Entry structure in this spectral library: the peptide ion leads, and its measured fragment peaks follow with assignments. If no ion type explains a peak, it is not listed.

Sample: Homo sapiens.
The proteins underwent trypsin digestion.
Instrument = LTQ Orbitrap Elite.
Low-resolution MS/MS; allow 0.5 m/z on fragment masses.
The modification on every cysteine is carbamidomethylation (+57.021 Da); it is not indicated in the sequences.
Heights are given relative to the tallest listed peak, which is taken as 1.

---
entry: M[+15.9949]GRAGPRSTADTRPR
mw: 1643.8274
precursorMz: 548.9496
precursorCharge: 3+
mz_values: [272.1,322.7,428.1,457.1,471.2,501.4,530.2,559.0,609.5,644.4,645.4,811.3,1001.4]
intensity_values: [0.061,0.385,0.071,0.135,0.167,0.368,0.225,0.144,0.681,1.000,0.339,0.103,0.060]
assignment: ["y2","y5++","y3","b9-H2O++ or b9-NH3++","b5-H2O","b10++","y9++","b11++","b12++","y5","y5 isotope","b8-H2O","b10"]
ID confidence: 0.98